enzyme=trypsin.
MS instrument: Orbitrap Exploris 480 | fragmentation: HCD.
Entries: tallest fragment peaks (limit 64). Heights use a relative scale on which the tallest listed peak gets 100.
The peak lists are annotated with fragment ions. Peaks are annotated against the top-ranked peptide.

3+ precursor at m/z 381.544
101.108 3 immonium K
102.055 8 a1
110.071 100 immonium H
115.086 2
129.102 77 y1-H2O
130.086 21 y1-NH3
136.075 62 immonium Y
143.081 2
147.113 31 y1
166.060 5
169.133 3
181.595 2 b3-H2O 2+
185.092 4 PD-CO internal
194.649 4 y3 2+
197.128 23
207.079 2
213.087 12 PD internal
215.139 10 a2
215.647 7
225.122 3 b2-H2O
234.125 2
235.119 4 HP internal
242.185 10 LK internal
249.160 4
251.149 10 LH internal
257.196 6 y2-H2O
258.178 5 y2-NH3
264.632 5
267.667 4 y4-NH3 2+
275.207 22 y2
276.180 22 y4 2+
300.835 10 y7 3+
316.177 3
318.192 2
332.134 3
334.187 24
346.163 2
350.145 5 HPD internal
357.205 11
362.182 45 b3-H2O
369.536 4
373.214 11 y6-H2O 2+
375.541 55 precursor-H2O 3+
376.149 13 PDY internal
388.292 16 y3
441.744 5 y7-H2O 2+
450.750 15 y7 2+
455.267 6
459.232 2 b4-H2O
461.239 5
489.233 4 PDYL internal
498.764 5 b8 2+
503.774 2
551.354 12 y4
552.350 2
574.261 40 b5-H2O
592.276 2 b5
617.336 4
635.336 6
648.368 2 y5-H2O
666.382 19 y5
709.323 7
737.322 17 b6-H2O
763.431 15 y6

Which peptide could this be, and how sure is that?
ELHPDYLKK
Match probability: 99%